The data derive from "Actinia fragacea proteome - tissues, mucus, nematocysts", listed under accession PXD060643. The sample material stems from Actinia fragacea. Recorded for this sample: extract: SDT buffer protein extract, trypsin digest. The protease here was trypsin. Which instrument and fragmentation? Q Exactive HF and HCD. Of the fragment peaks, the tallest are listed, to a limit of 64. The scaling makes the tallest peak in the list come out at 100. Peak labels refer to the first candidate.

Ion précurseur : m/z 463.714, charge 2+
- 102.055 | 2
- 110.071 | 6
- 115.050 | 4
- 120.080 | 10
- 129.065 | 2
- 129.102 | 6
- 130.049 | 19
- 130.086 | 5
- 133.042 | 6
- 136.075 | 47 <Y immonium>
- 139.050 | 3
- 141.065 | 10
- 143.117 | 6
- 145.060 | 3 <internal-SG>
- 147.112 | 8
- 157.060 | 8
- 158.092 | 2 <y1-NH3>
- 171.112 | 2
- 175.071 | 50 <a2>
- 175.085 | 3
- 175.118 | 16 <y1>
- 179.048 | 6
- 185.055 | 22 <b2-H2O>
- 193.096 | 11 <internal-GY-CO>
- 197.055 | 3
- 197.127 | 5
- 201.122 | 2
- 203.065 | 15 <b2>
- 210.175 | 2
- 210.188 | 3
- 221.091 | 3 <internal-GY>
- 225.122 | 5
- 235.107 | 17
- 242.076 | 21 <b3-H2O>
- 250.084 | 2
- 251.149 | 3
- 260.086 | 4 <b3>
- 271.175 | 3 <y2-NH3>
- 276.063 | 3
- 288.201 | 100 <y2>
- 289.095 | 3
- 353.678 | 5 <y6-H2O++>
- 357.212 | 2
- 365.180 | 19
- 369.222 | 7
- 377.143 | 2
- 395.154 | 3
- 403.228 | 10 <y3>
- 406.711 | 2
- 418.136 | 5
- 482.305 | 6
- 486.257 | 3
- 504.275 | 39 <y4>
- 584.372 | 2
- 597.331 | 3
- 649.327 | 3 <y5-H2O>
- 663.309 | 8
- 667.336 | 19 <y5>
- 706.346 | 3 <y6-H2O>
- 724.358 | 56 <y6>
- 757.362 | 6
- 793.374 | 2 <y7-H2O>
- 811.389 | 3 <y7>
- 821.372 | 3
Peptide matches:
1) DSGYTDIR (confidence 0.99)
Modified residues: none | Theoretical neutral mass: 925.4141 Da | Matched intensity: 66% | Bond coverage: 7 of 7 | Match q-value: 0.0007 | Protein: Aspartate aminotransferase (LOC116291719, A0A6P8HQA5)